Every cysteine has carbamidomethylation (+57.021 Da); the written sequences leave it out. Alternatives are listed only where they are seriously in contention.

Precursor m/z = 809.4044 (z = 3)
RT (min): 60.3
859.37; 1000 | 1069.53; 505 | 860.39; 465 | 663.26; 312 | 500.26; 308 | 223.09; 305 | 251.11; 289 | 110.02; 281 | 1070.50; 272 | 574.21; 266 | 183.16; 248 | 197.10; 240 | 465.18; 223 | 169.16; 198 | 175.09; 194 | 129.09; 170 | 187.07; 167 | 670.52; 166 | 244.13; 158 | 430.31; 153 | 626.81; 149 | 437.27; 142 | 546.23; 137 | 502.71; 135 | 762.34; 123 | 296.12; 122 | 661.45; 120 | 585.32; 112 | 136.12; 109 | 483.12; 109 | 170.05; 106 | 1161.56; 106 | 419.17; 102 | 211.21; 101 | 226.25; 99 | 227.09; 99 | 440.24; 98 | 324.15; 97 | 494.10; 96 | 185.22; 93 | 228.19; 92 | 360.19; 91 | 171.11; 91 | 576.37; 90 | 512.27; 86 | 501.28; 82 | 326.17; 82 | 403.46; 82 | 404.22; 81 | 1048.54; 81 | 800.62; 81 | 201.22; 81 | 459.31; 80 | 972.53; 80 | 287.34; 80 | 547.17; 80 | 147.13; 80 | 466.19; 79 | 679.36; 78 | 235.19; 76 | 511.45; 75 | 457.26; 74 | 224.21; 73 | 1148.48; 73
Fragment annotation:
175.09	y1 +R
500.26	y4 +PVE
663.26	y5 +Y
762.34	y6 +V
859.37	y7 +P
430.31	y7(2+)
972.53	y8 +L
1069.53	y9 +P
251.11	b2 +HI
437.27	b3 +W
574.21	b4 +H
585.32	b9(2+)
679.36	b11(2+) +TS
419.17	b3-18
626.81	b10-18(2+)
223.09	a2
546.23	a4
110.02	imm H
136.12	imm Y
501.28	y4 13C
860.39	y7 13C
1070.50	y9 13C
Likeliest peptide: HIWHPYTSM(+15.99)TSPLPVYPVER 99%
Modified residues: oxidation on M9; Matched intensity: 54%; Bond coverage: 11 of 19; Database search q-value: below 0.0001; Measured neutral mass: 2425.191 Da; Order not fixed by the main ion series: H1-I2, P5-M9, T10-S11, P17-E19

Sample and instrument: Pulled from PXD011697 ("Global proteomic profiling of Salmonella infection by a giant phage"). Taxon: Salmonella phage SPN3US. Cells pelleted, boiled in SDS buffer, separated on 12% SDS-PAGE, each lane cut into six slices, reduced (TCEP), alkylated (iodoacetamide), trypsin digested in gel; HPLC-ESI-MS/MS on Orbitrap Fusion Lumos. Protease used: trypsin. Data were collected on Orbitrap Fusion Lumos. Fragment tolerance: 0.5 m/z.